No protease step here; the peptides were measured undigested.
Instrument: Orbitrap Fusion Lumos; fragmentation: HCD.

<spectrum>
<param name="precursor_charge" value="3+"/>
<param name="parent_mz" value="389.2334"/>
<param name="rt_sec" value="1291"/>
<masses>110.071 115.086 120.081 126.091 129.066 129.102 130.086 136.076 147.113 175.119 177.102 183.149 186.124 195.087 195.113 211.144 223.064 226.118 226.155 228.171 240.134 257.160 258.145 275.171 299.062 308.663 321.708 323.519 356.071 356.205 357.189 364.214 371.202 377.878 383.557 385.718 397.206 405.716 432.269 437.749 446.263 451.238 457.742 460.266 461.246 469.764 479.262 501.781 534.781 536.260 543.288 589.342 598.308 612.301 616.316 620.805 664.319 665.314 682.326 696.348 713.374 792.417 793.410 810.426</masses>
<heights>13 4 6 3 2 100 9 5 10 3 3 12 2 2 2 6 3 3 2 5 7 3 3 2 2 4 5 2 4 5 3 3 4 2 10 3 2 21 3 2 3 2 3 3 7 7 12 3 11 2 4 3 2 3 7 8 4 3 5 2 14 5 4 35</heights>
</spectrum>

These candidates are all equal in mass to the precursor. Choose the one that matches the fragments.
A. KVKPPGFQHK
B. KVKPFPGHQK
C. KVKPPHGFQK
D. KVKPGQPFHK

C. Looking at matched b and y ions, we get 9 for A, 9 for B, 13 for C and 7 for D.

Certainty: confident, 99%
Assigned peaks: 147.11 [y1], 275.17 [y2], 479.26 [y4], 240.13 [y4++], 616.32 [y5], 308.66 [y5++], 713.37 [y6], 357.19 [y6++], 810.43 [y7], 405.72 [y7++], 469.76 [y8++], 228.17 [b2], 446.26 [b8++], 129.10 [y1-H2O], 130.09 [y1-NH3], 257.16 [y2-H2O], 258.15 [y2-NH3], 696.35 [y6-NH3], 397.21 [y7-NH3++], 461.25 [y8-NH3++], 211.14 [b2-NH3], 364.21 [b7-NH3++], 437.75 [b8-NH3++], 501.78 [b9-NH3++], 383.56 [parent-NH3+++], 195.09 [int HG], 195.11 [int PP], 226.16 [int KP], 460.27 [int KPPH], 536.26 [int PPHGF], 664.32 [int PPHGFQ], 110.07 [H immonium], 120.08 [F immonium]